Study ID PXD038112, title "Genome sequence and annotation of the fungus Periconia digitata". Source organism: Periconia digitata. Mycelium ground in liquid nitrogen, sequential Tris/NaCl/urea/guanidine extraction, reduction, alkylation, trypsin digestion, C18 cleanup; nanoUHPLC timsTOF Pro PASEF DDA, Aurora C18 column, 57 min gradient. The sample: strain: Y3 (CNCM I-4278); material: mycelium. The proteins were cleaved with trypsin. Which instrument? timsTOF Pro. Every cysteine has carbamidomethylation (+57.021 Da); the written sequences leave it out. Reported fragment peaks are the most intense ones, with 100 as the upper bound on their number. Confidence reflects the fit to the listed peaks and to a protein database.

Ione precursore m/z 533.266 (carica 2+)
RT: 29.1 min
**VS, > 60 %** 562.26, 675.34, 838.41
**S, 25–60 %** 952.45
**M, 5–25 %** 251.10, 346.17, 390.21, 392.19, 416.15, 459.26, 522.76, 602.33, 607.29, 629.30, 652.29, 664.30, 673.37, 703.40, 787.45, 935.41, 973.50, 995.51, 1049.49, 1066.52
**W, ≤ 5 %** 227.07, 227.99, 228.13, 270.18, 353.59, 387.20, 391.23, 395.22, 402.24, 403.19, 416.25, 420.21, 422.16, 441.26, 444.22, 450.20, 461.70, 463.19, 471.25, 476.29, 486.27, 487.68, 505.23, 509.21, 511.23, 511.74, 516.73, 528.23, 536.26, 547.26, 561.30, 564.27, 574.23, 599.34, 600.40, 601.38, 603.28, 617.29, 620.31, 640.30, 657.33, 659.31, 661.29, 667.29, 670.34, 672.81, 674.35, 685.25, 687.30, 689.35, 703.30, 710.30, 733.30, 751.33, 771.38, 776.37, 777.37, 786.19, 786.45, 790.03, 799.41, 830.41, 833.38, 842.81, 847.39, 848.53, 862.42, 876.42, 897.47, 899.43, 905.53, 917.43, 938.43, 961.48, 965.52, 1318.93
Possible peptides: {"LNYLGDWGK": "75%", "INYLGDWGK": "25%"}
I/L variants: identical fragment masses.
Peak identities (first sequence): y(7) 838.41, y(5) 562.26, y(6) 675.34, y(8) 952.45, y(8)-NH3 935.41, y(3) 390.21, int(GDWG) 416.15, b(6)-NH3 659.31, y(4) 505.23, y(6)-H2O 657.33, b(4)-H2O 486.27, b(5) 561.30, b(7) 862.42